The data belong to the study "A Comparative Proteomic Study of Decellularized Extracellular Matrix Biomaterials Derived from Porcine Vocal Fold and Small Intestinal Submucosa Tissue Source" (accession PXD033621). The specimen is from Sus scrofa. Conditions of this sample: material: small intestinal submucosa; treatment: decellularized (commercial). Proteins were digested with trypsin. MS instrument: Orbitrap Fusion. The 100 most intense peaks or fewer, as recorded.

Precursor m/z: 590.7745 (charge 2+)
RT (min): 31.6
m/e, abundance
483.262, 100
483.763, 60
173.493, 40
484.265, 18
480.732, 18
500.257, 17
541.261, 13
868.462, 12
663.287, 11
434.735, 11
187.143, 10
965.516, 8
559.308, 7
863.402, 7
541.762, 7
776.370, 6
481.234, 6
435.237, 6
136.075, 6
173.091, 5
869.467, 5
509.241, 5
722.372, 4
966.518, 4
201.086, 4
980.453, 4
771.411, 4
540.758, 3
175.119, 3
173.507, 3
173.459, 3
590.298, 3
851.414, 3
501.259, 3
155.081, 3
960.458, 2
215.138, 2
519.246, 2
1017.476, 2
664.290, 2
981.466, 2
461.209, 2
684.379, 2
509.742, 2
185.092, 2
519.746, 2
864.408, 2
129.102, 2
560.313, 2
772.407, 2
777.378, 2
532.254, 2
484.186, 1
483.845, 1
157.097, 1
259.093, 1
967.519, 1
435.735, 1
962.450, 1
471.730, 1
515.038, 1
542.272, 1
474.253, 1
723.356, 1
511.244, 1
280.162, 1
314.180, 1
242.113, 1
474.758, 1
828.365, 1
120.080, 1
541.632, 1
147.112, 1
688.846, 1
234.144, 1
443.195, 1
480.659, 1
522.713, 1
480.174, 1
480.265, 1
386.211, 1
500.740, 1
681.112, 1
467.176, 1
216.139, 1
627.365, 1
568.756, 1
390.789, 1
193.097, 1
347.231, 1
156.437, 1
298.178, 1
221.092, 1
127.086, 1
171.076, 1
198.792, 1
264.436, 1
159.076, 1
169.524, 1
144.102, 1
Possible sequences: {"YGPSLM(+31.99)PGGNR": "90%"}
Modifications: dioxidation on M6
Elemental formula: C49H77N15O17S
Calculated monoisotopic mass: 1179.5343 Da
Error: +0.2 ppm
Matched intensity: 20%
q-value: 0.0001
Order taken from the database: P7-N10
Labelled peaks: 480.73 is y9++, 500.26 is y5, 663.29 is y6, 863.40 is y8, 776.37 is y7, 481.23 is y9++ isotope, 136.08 is imm(Y), 509.24 is y10++, 175.12 is y1, 501.26 is y5 isotope, 960.46 is y9, 1017.48 is y10, 664.29 is y6 isotope, 461.21 is internal PSLM(+31.99), 509.74 is y10++ isotope, 864.41 is y8 isotope, 777.38 is y7 isotope, 471.73 is y9-H2O++, 242.11 is internal GPS, 193.10 is a2, 298.18 is internal PSL, 221.09 is b2